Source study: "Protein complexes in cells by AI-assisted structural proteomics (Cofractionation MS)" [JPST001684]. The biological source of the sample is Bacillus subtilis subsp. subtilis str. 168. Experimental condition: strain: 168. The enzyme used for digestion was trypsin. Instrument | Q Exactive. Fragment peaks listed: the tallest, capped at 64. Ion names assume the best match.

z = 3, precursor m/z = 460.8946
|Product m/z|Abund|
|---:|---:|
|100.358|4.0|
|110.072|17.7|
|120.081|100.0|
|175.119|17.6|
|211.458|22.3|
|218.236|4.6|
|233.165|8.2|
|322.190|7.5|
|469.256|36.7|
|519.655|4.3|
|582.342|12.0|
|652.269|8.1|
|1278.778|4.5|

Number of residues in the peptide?
11 residues long.

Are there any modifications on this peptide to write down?
Nope.

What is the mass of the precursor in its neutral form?
1379.662 Da = 3 × (m/z − 1.00728).

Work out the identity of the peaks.
ion	m/z
immonium H	110.07
immonium F	120.08
y1	175.12
y2	322.19
y3	469.26
y4	582.34
b6	652.27

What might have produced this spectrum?
AEHQDAFLFFR
Match probability: 99%

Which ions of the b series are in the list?
b6.

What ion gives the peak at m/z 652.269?
The peak at m/z 652.269 belongs to b6, i.e. the first 6 residues (AEHQDA), charge 1+.

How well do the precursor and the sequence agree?
The error is -0.2 ppm relative to the theoretical m/z of 460.8947.

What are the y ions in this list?
y1, y2, y3 and y4.